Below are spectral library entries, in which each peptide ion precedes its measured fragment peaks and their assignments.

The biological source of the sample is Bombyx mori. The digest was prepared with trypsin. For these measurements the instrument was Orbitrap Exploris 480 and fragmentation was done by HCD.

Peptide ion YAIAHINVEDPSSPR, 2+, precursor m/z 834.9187
(175.119 | 7) (y1)
(199.181 | 12)
(207.114 | 11) (a2)
(209.104 | 12) (internal-AH)
(223.156 | 8) (internal-HI-CO)
(227.177 | 6)
(235.108 | 21) (b2)
(245.113 | 10)
(251.151 | 7) (internal-HI)
(255.146 | 7) (y2-NH3)
(272.172 | 10) (y2)
(277.118 | 6)
(278.114 | 14)
(322.188 | 9) (internal-IAH)
(331.233 | 7)
(348.193 | 13) (b3)
(364.153 | 6)
(392.155 | 9)
(474.196 | 7)
(475.189 | 6)
(492.208 | 16)
(505.239 | 10)
(528.295 | 16) (a5)
(543.289 | 100) (y5)
(556.289 | 25) (b5)
(559.257 | 6)
(573.263 | 7)
(576.278 | 11)
(625.809 | 10) (y11++)
(661.313 | 7)
(669.373 | 13) (b6)
(708.337 | 6)
(787.361 | 10) (y7)
(817.380 | 9)
(886.426 | 7) (y8)
(1000.469 | 43) (y9)
(1113.556 | 33) (y10)
(1126.553 | 15) (b10)
(1250.614 | 17) (y11)
(1321.637 | 10)
Confidence in the match: 99%

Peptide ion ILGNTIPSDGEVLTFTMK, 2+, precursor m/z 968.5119
(199.181 | 21) (a2)
(216.098 | 6) (internal-NT)
(227.176 | 18) (b2)
(255.109 | 17) (internal-GNT-H2O)
(273.120 | 18) (internal-GNT)
(285.157 | 9) (internal-LGN)
(310.212 | 5)
(340.198 | 6)
(341.181 | 8)
(368.193 | 30)
(369.184 | 8)
(379.201 | 6) (y3)
(386.204 | 17) (internal-LGNT)
(436.257 | 8)
(453.284 | 6)
(454.268 | 13)
(464.253 | 7)
(471.293 | 10) (a5)
(481.278 | 30) (b5-H2O)
(482.267 | 16)
(486.184 | 13) (internal-PSDGE)
(499.288 | 18) (b5)
(526.271 | 9) (y4)
(567.353 | 9)
(585.253 | 13) (internal-PSDGEV)
(594.364 | 9) (b6-H2O)
(595.351 | 10) (b6-NH3)
(627.318 | 16) (y5)
(698.338 | 9)
(740.403 | 14) (y6)
(781.372 | 7)
(799.383 | 7)
(839.475 | 5) (y7)
(928.443 | 6)
(1025.533 | 10) (y9)
(1029.490 | 5)
(1306.636 | 9) (y12-H2O)
(1324.649 | 100) (y12)
(1437.736 | 6) (y13)
(1438.721 | 6)
Confidence in the match: 99%

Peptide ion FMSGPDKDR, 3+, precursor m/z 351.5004
(110.071 | 8)
(112.087 | 3) (imm R-NH3)
(113.072 | 4)
(120.081 | 25) (imm F)
(127.087 | 3)
(129.102 | 24)
(130.086 | 11)
(133.061 | 3)
(136.076 | 20)
(141.066 | 3)
(143.118 | 6)
(147.113 | 12)
(157.134 | 5)
(175.119 | 28) (y1)
(185.129 | 4)
(187.144 | 99)
(197.129 | 4)
(199.181 | 5)
(200.140 | 5)
(203.118 | 6)
(215.139 | 17)
(244.171 | 5)
(247.107 | 6)
(288.204 | 8)
(296.147 | 3)
(300.713 | 12)
(309.169 | 3)
(310.173 | 4)
(315.665 | 5) (y5++)
(344.176 | 5) (y6++)
(387.691 | 5) (y7++)
(409.233 | 3)
(416.300 | 14)
(418.244 | 3) (y3)
(470.312 | 5)
(487.336 | 100)
(490.244 | 4)
(533.270 | 4) (y4)
(600.420 | 8)
(687.346 | 3) (y6)
Confidence in the match: 99%